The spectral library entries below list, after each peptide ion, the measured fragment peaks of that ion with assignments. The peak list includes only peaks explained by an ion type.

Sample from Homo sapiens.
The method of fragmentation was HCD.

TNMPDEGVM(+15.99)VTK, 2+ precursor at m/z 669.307
102.055 55 E immonium
104.053 126 M immonium
129.102 197 y1-H2O
130.086 57 y1-NH3
147.113 108 y1
173.129 33 int VT-CO
188.103 57 a2
198.087 38 b2-H2O
199.071 66 b2-NH3
201.123 31 int VT
213.087 36 int PD
216.098 999 b2
248.160 65 y2
330.111 77 b3-NH3
347.138 80 b3
458.171 31 int NMPD
464.241 42 y9-CH4SO++
494.263 47 y4
496.242 199 y9++
561.762 90 y10++
645.257 33 int PDEGVM(+15.99)
650.354 58 y6
779.398 69 y7
830.427 30 y8-CH4SO
894.424 96 y8
927.479 270 y9-CH4SO
991.476 612 y9
1058.518 32 y10-CH4SO
1122.516 65 y10
Reliability: 99%

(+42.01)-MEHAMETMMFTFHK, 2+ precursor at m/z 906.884
102.056 72 E immonium
104.053 67 M immonium
110.072 999 H immonium
120.081 242 F immonium
129.102 112 y1-H2O
130.086 33 y1-NH3
146.063 30 a1
147.113 110 y1
174.058 39 b1
181.109 33 int HA-CO
209.103 123 int HA
239.114 44 int EH-CO
249.099 59 int EH-H2O
266.161 184 y2-H2O
267.109 144 int EH
284.172 348 y2
285.135 78 int FH
338.145 73 int EHA
412.165 140 a3
422.149 32 b3-H2O
431.240 135 y3
440.160 676 b3
469.185 32 int EHAM
483.205 53 a4
493.185 32 b4-H2O
511.197 567 b4
532.288 143 y4
642.237 157 b5
679.355 97 y5
746.831 45 y12-H2O++
755.835 199 y12++
771.279 166 b6
810.397 88 y6
820.356 54 y13++
833.831 31 b13++
854.315 80 b7-H2O
872.327 98 b7
897.876 102 p-H2O++
941.437 73 y7
985.354 66 b8-H2O
1003.366 112 b8
1042.483 150 y8
1134.411 134 b9
1153.513 31 y9-H2O
1171.526 170 y9
1281.477 66 b10
1284.558 44 y10-H2O
1302.568 307 y10
1364.516 88 b11-H2O
1373.606 275 y11
1510.663 36 y12
Reliability: 99%

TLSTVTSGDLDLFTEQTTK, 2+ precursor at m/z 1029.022
187.146 213 a2
215.141 228 b2
284.161 132 b3-H2O
302.174 153 b3
349.213 138 y3
385.210 541 b4-H2O
389.207 159 int STVT
477.272 131 y4
484.281 180 b5-H2O
707.359 423 y6
854.428 416 y7
967.520 211 y8
1082.545 181 y9
1367.693 511 y12
1454.714 616 y13
1555.765 999 y14
Reliability: 99%

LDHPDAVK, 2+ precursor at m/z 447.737
110.072 779 H immonium
129.102 337 y1-H2O
130.086 479 y1-NH3
147.113 449 y1
185.092 37 int PD-CO
201.123 93 a2
213.087 200 int PD
225.098 66 int DH-CO
229.118 64 b2
235.118 102 int HP
246.181 113 y2
253.093 303 int DH
284.124 527 int PDA
317.218 250 y3
324.676 31 y6-H2O++
333.682 411 y6++
348.166 214 b3-H2O
350.143 59 int DHP
366.177 470 b3
382.192 46 y7-H2O++
383.192 255 int PDAV
391.195 124 y7++
421.181 88 int HPDA
432.246 101 y4
438.732 93 p-H2O++
465.172 46 int DHPD
511.288 35 y5-H2O
529.298 999 y5
560.251 82 b5-H2O
578.258 167 b5
621.300 105 a6
631.278 98 b6-H2O
648.347 94 y6-H2O
649.289 307 b6
666.357 134 y6
720.363 51 a7
730.354 27 b7-H2O
748.368 84 b7
781.380 92 y7
Reliability: 99%